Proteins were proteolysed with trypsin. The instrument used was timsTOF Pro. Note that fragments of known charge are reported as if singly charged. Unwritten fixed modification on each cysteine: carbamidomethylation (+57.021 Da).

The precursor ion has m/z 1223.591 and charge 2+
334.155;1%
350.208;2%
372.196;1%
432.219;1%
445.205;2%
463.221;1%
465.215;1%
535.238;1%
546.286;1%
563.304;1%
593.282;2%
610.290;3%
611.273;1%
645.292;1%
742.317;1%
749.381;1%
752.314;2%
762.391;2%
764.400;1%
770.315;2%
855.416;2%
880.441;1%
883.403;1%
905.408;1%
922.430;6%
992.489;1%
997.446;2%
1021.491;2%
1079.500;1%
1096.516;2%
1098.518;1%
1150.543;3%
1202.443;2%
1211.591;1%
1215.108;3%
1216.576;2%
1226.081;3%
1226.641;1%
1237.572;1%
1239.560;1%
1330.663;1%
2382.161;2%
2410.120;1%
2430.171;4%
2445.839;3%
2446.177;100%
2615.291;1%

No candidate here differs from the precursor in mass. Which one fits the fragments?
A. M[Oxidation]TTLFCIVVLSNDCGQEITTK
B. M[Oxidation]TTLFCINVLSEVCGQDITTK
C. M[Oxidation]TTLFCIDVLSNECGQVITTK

Choose B, M[Oxidation]TTLFCINVLSEVCGQDITTK.

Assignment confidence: high
Labelled peaks: 445.205 [b4-H2O] | 463.221 [b4] | 610.290 [b5] | 752.314 [b6-H2O] | 762.391 [y7] | 770.315 [b6] | 883.403 [b7] | 905.408 [y8-NH3] | 922.430 [y8] | 997.446 [b8] | 1021.491 [y9] | 1079.500 [b9-NH3] | 1096.516 [b9] | 1150.543 [y10] | 1237.572 [y11] | 2446.177 [prec]